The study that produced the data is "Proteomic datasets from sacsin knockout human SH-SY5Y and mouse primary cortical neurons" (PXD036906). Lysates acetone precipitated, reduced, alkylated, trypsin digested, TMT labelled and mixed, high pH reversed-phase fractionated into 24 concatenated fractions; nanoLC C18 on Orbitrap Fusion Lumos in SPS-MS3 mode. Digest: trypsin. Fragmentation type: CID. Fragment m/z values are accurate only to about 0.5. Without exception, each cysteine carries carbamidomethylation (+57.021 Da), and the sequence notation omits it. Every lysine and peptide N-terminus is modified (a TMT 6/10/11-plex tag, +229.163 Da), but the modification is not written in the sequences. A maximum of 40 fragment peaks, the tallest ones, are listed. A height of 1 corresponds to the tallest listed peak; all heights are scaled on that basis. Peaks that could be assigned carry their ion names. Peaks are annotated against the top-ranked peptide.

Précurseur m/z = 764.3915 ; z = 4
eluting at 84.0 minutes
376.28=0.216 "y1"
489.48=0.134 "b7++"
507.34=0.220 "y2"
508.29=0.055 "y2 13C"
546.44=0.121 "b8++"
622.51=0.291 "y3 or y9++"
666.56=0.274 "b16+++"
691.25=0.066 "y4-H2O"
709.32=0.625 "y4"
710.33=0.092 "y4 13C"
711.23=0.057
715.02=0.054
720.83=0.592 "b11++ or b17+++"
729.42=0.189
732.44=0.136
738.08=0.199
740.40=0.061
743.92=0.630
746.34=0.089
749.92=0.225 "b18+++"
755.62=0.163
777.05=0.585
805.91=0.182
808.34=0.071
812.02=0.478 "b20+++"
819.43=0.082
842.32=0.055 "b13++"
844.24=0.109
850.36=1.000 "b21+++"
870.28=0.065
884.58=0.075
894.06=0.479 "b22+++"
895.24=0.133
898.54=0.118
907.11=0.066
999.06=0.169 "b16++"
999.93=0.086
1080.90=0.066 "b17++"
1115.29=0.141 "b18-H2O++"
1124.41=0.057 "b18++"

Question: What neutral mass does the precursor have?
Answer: 3053.537 Da; that is (m/z − 1.00728) times 4.

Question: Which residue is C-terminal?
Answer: Lysine, i.e. K.

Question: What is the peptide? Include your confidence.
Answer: HPALSEINPNHPFQGQYSVSDMK
Reliability: 0.99

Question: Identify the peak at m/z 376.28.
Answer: That's y1 at m/z 376.28, in other words the last residue (K), charge 1+.

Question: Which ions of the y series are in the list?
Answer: y1, y2 and y4.

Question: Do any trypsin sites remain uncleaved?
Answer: None were missed.